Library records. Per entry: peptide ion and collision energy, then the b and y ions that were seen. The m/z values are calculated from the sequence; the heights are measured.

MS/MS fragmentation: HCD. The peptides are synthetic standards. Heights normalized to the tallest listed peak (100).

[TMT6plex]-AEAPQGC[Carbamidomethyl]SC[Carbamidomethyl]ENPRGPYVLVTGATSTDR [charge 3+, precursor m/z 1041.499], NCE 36
175.119 | 100 y1
301.207 | 24 b1
430.250 | 77 b2
478.226 | 7 y4
501.287 | 62 b3
579.273 | 5 y5
707.332 | 12 y7
726.398 | 20 b5
783.420 | 13 b6
808.380 | 20 y8
843.880 | 22 b13^2+
845.450 | 40 y16^2+
872.391 | 7 b14^2+
902.471 | 34 y17^2+
907.448 | 18 y9
943.451 | 14 b7
1002.449 | 20 b16^2+
1020.532 | 35 y10
1030.483 | 14 b8
1051.983 | 30 b17^2+
1090.524 | 8 y20^2+
1108.525 | 28 b18^2+
1119.600 | 8 y11
1158.059 | 15 b19^2+
1190.513 | 6 b9
1199.050 | 18 y22^2+
1208.583 | 7 b20^2+
1237.094 | 10 b21^2+
1272.612 | 11 b22^2+
1311.605 | 93 y24^2+
1319.556 | 15 b10
1347.124 | 42 y25^2+
1379.717 | 17 y13
1411.645 | 11 y26^2+
1433.599 | 17 b11
1436.738 | 28 y14
1474.689 | 30 b26^2+

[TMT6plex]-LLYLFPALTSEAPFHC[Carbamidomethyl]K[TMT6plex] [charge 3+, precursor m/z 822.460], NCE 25
337.186 | 40 y3^2+
343.254 | 20 b1
376.276 | 40 y1
459.247 | 100 y5^2+
494.765 | 80 y6^2+
536.306 | 40 y2
793.914 | 40 y12^2+
879.554 | 80 b5
917.486 | 80 y5

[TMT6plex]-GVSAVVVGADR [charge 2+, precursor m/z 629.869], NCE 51
175.119 | 85 y1
287.192 | 40 b1
290.146 | 7 y2
358.208 | 3 y7^2+
361.183 | 3 y3
386.260 | 23 b2
418.204 | 9 y4
473.292 | 57 b3
544.329 | 100 b4
616.341 | 3 y6
643.398 | 51 b5
715.410 | 2 y7
742.466 | 10 b6
786.447 | 3 y8
873.479 | 2 y9

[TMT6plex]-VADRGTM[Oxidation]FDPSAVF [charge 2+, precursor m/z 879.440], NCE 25
265.155 | 2 y2
329.239 | 2 b1
515.303 | 5 b3
520.277 | 14 y5
562.292 | 1 b8^2+
619.805 | 100 b9^2+
711.848 | 4 b11^2+
747.366 | 21 b12^2+
796.901 | 42 b13^2+
1238.604 | 8 b9
1243.578 | 2 y11